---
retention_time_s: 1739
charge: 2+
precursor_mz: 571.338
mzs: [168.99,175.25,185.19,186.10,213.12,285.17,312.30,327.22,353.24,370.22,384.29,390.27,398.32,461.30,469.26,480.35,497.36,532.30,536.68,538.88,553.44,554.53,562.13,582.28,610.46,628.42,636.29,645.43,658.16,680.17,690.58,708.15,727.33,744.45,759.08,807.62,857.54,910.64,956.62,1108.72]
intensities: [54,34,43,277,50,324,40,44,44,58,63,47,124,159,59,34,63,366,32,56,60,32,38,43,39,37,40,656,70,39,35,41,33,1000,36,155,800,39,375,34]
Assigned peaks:
175.25	y1 +R
390.27	y3 +TN
461.30	y4 +A
532.30	y5 +A
645.43	y6 +I
744.45	y7 +V
857.54	y8 +I
956.62	y9 +V
186.10	b2 +GQ
285.17	b3 +V
398.32	b4 +I
497.36	b5 +V
610.46	b6 +I
628.42	y6-NH3
168.99	b2-NH3
480.35	b5-NH3
370.22	a4
Plausible peptides:
1. GQVIVIAATNR - 99%
Molecular formula: C49H88N16O15
Backbone bonds with an ion: 8 of 10
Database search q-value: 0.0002

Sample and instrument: The study cultivates the Antarctic nanohaloarchaeon Candidatus Nanohaloarchaeum antarcticus and shows it depends on the haloarchaeal host Halorubrum lacusprofundi. Proteomics of an enrichment co-culture rich in the nanohaloarchaeon assessed its metabolic pathways and the very large SPEARE protein. Protein from one culture was separated by gel electrophoresis into molecular-weight slices, and each slice was analysed. Conditions of this sample: run type: fraction series; organism: Candidatus Nanohaloarchaeum antarcticus with Halorubrum lacusprofundi (enrichment co-culture); material: cells (whole cell protein extract); extract: SDS-PAGE gel slice, in-gel trypsin digest; fraction: gel slice 95-175 kDa. Protein digestion was performed with trypsin. Spectra were acquired on Orbitrap Fusion Lumos. Fragment tolerance: 0.5 m/z.